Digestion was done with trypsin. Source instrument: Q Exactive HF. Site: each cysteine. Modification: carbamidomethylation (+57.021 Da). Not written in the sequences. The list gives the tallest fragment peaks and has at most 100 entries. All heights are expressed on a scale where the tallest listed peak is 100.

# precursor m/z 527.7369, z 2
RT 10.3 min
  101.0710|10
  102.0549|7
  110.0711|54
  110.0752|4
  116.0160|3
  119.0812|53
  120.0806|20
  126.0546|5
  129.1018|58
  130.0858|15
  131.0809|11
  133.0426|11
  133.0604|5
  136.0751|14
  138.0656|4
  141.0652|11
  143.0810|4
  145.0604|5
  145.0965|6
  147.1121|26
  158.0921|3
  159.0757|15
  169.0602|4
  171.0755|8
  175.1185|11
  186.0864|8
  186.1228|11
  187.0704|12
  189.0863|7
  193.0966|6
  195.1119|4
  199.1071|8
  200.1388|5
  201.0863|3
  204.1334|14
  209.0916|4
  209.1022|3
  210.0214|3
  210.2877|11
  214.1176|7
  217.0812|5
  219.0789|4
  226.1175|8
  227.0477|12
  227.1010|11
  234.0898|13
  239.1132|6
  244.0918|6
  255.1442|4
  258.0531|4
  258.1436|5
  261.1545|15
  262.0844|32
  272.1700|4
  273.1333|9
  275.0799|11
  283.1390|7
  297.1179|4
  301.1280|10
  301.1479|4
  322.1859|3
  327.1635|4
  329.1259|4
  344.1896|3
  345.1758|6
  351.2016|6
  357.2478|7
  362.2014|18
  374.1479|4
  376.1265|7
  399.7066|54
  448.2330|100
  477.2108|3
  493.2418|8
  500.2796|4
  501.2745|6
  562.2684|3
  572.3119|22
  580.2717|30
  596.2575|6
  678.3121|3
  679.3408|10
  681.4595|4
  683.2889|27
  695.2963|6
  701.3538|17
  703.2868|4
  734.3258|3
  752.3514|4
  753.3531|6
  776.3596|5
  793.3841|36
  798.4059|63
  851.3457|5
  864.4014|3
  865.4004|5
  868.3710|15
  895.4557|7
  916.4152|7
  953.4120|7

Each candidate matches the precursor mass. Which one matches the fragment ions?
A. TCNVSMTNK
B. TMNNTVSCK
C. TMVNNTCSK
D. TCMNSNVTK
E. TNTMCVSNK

A
b and y ions with a match: 11 for A, 4 for B, 3 for C, 5 for D and 4 for E.

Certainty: 99%
Matched peaks: [(147.11, "y1"), (261.15, "y2"), (362.20, "y3"), (493.24, "y4"), (580.27, "y5"), (679.34, "y6"), (793.38, "y7"), (953.41, "y8"), (477.21, "y8²⁺"), (262.08, "b2"), (376.13, "b3"), (129.10, "y1-H2O"), (130.09, "y1-NH3"), (344.19, "y3-H2O"), (345.18, "y3-NH3"), (562.27, "y5-H2O"), (776.36, "y7-NH3"), (234.09, "a2"), (283.14, "int NVS-H2O"), (301.15, "int NVS"), (374.15, "int CNV"), (133.04, "Imm-C(cam)")]